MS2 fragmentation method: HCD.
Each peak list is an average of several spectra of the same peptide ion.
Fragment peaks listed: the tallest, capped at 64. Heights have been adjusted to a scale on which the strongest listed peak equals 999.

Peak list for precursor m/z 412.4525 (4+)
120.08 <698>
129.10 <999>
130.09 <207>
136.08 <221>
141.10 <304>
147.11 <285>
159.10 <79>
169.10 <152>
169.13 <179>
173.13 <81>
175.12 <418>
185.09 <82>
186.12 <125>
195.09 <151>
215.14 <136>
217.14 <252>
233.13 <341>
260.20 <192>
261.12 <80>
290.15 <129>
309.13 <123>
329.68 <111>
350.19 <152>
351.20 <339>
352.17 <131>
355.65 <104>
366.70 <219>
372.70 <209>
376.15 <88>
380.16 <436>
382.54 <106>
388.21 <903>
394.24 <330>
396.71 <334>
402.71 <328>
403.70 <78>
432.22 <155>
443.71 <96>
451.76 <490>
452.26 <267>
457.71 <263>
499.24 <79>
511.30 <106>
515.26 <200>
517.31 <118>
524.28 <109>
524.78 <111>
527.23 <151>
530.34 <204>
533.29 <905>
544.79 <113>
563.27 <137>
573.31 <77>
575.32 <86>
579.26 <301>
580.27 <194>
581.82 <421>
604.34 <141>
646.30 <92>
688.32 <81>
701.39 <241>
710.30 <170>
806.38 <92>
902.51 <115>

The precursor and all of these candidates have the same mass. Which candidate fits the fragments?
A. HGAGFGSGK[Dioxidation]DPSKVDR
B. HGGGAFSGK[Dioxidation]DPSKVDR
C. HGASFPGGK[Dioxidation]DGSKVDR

Choice B (HGGGAFSGK[Dioxidation]DPSKVDR).

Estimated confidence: 0.99
Fragment assignments: immonium F 120.08, y1 175.12, b2 195.09, y2 290.15, b4 309.13, y6(2+) 351.20, a5 352.17, b5 380.16, a6 499.24, y4 517.31, b6 527.23, y5 604.34, y6 701.39